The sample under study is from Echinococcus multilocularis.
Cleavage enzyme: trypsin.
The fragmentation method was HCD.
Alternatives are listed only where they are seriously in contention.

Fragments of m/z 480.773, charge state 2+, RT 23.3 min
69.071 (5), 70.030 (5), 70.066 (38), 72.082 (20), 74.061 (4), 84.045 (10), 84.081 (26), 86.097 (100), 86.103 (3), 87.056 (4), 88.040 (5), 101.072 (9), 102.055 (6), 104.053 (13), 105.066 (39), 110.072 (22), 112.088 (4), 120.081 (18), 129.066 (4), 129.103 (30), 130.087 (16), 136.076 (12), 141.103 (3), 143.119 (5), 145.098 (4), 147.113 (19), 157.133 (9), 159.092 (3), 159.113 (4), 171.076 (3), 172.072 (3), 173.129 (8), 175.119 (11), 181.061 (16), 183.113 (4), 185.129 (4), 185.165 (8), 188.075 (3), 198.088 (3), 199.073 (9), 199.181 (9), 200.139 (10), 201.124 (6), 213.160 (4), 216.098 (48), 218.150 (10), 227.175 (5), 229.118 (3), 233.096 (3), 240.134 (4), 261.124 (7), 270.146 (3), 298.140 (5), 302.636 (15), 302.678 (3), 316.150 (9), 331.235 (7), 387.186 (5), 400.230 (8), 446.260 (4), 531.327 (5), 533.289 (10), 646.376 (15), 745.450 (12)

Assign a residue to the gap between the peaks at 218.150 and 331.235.
The peaks are 113.085 apart, matching leucine or isoleucine (L/I) with residue mass 113.084.

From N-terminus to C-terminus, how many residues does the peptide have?
A total of 9 residues.

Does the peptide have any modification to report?
The answer is no.

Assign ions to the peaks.
147.113 -> y1 +K | 218.150 -> y2 +A | 331.235 -> y3 +L | 446.260 -> y4 +D | 533.289 -> y5 +S | 646.376 -> y6 +L | 745.450 -> y7 +V | 216.098 -> b2 +SQ | 129.103 -> y1-H2O | 130.087 -> y1-NH3 | 200.139 -> y2-H2O | 201.124 -> y2-NH3 | 198.088 -> b2-H2O | 199.073 -> b2-NH3 | 298.140 -> b3-NH3 | 316.150 -> int(LSD) | 387.186 -> int(SDLA) | 72.082 -> V immonium | 84.045 -> Q-NH3 immonium | 84.081 -> K-NH3 immonium | 86.097 -> L/I immonium | 88.040 -> D immonium | 101.072 -> Q immonium

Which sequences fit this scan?
SQVLSDLAK, probability 0.99

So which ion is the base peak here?
The ion L/I immonium accounts for m/z 86.097: the immonium ion of leucine or isoleucine.

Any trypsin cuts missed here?
It has none.